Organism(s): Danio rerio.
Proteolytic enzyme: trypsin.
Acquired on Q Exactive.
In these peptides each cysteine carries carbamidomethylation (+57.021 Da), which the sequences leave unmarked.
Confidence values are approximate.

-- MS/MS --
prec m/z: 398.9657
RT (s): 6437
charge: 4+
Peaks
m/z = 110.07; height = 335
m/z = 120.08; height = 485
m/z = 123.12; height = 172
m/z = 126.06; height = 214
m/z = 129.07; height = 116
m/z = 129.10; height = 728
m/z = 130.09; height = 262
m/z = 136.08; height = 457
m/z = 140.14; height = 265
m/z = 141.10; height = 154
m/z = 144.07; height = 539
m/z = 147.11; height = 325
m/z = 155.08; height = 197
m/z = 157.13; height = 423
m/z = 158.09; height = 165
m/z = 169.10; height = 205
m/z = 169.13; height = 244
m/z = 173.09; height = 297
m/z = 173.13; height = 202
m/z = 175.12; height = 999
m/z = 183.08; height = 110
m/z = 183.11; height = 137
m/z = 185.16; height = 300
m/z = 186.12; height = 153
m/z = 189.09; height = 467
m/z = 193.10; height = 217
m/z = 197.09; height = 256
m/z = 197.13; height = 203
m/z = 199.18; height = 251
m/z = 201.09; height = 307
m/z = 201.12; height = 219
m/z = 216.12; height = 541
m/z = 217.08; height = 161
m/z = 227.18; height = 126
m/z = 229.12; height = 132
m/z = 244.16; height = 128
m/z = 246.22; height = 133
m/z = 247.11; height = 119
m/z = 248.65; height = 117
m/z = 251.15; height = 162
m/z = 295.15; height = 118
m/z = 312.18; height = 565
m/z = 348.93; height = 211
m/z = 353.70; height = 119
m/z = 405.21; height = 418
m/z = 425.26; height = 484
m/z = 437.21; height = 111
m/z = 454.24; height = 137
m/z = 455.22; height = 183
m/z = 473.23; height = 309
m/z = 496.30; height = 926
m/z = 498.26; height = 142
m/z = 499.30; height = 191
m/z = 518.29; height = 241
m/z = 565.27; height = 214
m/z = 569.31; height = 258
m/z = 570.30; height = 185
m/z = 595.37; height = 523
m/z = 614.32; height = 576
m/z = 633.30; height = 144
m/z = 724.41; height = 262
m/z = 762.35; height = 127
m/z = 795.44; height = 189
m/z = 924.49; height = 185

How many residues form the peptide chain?
Length: 15 residues.

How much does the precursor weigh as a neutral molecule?
From (m/z − 1.00728) × 4 we get 1591.834 Da.

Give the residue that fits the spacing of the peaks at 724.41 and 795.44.
The two peaks differ by 71.03; this matches alanine (A), residue mass 71.04.

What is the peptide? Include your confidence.
1. DTGKAPVEAEVAIHR [99%]

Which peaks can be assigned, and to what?
110.07 is imm. H; 158.09 is y1-NH3; 175.12 is y1; 189.09 is a2; 217.08 is b2; 248.65 is y4++; 295.15 is y2-NH3; 312.18 is y2; 353.70 is y6-H2O++; 425.26 is y3; 454.24 is y8-NH3++; 455.22 is b5-H2O; 473.23 is b5; 496.30 is y4; 595.37 is y5; 724.41 is y6; 795.44 is y7; 924.49 is y8

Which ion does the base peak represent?
m/z 175.12, ion y1, the last residue (R), charge 1+.

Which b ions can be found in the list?
b2 and b5.

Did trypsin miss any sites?
The missed-cleavage count is 1, with no cut after K4.